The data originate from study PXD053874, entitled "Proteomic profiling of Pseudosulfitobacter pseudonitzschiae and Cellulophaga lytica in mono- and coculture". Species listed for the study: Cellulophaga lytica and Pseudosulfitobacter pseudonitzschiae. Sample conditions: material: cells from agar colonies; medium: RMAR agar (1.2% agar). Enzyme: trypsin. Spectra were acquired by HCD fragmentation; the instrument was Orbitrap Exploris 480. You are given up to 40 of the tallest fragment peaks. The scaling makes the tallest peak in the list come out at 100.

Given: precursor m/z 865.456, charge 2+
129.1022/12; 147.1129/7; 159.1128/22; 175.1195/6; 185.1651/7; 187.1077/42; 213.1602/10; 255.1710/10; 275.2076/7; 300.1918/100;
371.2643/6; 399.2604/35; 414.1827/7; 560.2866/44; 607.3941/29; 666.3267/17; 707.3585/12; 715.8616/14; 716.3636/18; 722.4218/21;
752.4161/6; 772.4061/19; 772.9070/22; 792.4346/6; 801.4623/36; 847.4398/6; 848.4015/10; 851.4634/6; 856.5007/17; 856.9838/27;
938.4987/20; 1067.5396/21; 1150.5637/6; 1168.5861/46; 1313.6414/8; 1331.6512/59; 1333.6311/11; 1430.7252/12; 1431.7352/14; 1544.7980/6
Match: SVLVYTESEN(deam)GKFKK - very strong
Modified residues: deamidation on N10
Molecular formula: C78H124N18O26
Matched intensity: 73%
Bond coverage: 11 of 14
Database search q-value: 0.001
Protein: Electron transfer flavoprotein alpha subunit (Celly_1954, F0RD75)
Position in protein: 2-16
Residues the ladder does not order: S1-V2, G11-F13
Annotation: 300.1918 -> b3 | 1331.6512 -> y11 | 1168.5861 -> y10 | 187.1077 -> b2 | 399.2604 -> b4 | 607.3941 -> y5 | 159.1128 -> a2 | 772.9070 -> y13++ M+1 | 1067.5396 -> y9 | 722.4218 -> y6 | 938.4987 -> y8 | 772.4061 -> y13++ | 716.3636 -> y12++ M+1 | 666.3267 -> y11++ | 1431.7352 -> y12 M+1 | 715.8616 -> y12++ | 129.1022 -> y1-H2O | 1430.7252 -> y12 | 213.1602 -> int(VL) | 1313.6414 -> y11-H2O | 275.2076 -> y2 | 185.1651 -> int(VL-CO) | 147.1129 -> y1 | 371.2643 -> a4 | 851.4634 -> y7